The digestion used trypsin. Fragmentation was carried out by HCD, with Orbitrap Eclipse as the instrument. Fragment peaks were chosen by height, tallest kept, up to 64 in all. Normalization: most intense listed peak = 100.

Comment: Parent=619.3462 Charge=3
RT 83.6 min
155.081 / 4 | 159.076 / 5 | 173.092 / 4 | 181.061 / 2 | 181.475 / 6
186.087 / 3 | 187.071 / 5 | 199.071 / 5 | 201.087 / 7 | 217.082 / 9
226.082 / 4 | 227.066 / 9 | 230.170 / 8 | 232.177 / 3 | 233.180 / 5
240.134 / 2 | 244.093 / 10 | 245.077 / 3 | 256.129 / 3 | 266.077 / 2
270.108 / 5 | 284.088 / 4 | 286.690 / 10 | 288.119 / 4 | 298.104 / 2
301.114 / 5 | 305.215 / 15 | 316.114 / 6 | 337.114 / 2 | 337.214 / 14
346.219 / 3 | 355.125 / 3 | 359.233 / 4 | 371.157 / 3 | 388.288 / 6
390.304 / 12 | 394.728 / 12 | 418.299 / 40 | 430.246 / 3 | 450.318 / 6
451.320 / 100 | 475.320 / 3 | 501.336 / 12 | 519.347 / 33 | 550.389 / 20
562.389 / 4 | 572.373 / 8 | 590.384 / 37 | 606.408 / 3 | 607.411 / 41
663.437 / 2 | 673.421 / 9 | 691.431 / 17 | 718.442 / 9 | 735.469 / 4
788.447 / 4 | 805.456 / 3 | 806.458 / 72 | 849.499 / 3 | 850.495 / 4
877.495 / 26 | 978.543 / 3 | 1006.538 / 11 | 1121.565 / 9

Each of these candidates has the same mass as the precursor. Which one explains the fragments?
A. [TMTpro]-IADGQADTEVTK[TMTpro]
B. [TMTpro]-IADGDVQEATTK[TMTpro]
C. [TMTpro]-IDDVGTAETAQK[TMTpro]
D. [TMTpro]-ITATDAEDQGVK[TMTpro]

The peptide is [TMTpro]-ITATDAEDQGVK[TMTpro] (D). The number of matched b and y ions is 2 for A, 2 for B, 2 for C and 13 for D.

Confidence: 99%
Peak labels: y1 at 451.320, y2 at 550.389, y3 at 607.411, y4 at 735.469, y5 at 850.495, b1 at 418.299, b2 at 519.347, b3 at 590.384, b4 at 691.431, b5 at 806.458, b6 at 877.495, b7 at 1006.538, b8 at 1121.565, y4-NH3 at 718.442, b2-H2O at 501.336, b3-H2O at 572.373, b4-H2O at 673.421, b5-H2O at 788.447, a1 at 390.304, a3 at 562.389, a4 at 663.437, a6 at 849.499, a7 at 978.543, internal-TA-H2O at 155.081, internal-DA-CO at 159.076, internal-TA at 173.092, internal-QG at 186.087, internal-DA at 187.071, internal-TD-H2O at 199.071, internal-AE at 201.087, internal-TD at 217.082, internal-ED-H2O at 227.066, internal-DQ at 244.093, internal-ED at 245.077, internal-ATD-H2O at 270.108, internal-ATD at 288.119, internal-DAE-H2O at 298.104, internal-DQG at 301.114, internal-DAE at 316.114, whole tag at 305.215